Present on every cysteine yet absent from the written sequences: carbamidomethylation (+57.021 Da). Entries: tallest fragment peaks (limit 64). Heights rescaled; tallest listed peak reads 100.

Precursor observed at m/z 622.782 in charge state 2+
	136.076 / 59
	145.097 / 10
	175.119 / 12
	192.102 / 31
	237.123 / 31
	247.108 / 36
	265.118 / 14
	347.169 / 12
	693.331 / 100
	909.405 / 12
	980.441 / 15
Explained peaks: y1 = 175.119; y6 = 693.331; y6^2+ = 347.169; y8 = 909.405; y9 = 980.441; b2 = 265.118; b2-H2O = 247.108; a2 = 237.123; Y immonium = 136.076
Potential peptides:
#1 YTATDPSGNYR (90%)
Theoretical neutral mass: 1243.5469 Da; Matched intensity: 88%; Bonds covered: 4 of 10; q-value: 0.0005; Measured neutral mass: 1243.549 Da

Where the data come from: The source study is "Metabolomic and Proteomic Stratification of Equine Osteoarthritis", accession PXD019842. The sample under study is from Equus caballus. Experimental condition: material: synovial fluid; extract: ProteoMiner depleted. enzyme=trypsin. Instrument: Q Exactive.